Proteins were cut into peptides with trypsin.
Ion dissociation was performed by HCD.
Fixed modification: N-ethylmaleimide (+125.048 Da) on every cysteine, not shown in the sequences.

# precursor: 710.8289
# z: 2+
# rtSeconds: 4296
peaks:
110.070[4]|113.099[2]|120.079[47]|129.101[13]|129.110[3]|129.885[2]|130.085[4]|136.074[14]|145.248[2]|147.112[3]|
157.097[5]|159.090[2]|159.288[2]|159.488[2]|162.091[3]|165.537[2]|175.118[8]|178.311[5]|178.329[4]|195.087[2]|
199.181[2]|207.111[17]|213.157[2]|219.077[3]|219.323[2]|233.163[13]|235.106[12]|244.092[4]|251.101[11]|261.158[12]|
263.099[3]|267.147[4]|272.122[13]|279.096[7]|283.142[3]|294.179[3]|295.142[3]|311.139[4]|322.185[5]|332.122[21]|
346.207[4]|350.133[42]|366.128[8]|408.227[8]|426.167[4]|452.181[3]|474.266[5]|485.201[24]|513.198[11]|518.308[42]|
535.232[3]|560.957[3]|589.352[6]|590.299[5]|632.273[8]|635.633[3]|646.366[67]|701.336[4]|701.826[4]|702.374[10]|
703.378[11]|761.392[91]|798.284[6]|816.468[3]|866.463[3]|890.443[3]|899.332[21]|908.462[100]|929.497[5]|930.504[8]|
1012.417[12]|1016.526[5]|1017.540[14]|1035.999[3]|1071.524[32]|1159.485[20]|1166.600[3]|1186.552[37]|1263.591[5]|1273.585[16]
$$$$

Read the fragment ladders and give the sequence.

The neutral mass of the precursor (m/z 710.8289, 2+) is 1419.643 Da.

y series, read from the C-terminus, starting from water plus a proton (19.018):
y1 175.118: +156.100 = R
y2 322.185: +147.067 = F
y4 518.308: +196.123 = maybe P + V; order not shown
y(n) 646.366: +128.058 = maybe Q, or A + G; order not shown
y(n) 761.392: +115.026 = D
y(n) 908.462: +147.070 = F
y(n) 1071.524: +163.062 = Y
y(n) 1186.552: +115.028 = D
y(n) 1273.585: +87.033 = S
MH+ exceeds the last y ion by 147.07, corresponding to F

The b ladder begins at 1.007 (a proton) and is read from the N-terminus:
b2 235.106: +234.099 = maybe A + Y, or F + S, or H + P; order not shown
b3 350.133: +115.027 = D
b4 513.198: +163.065 = Y

Putting the steps together: FSDYFD[gap 128.058][gap 196.123]FR. This is not a full sequence.

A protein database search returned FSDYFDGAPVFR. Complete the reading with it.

Gap 128.058 -> GA (128.059)
Gap 196.123 -> PV (196.121)
Peptide mass: 1419.646 Da (calculated).

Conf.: firm, 99%
Fragment assignments: 120.079 is immonium F; 136.074 is immonium Y; 175.118 is y1; 207.111 is a2; 235.106 is b2; 244.092 is DGA internal; 251.101 is DY-CO internal; 279.096 is DY internal; 283.142 is YF-CO internal; 311.139 is YF internal; 322.185 is y2; 332.122 is b3-H2O; 350.133 is b3; 366.128 is SDY internal; 426.167 is DYF internal; 485.201 is a4; 513.198 is b4; 518.308 is y4; 646.366 is y6; 701.826 is prec-H2O++; 761.392 is y7; 890.443 is y8-H2O; 908.462 is y8; 1071.524 is y9; 1186.552 is y10; 1273.585 is y11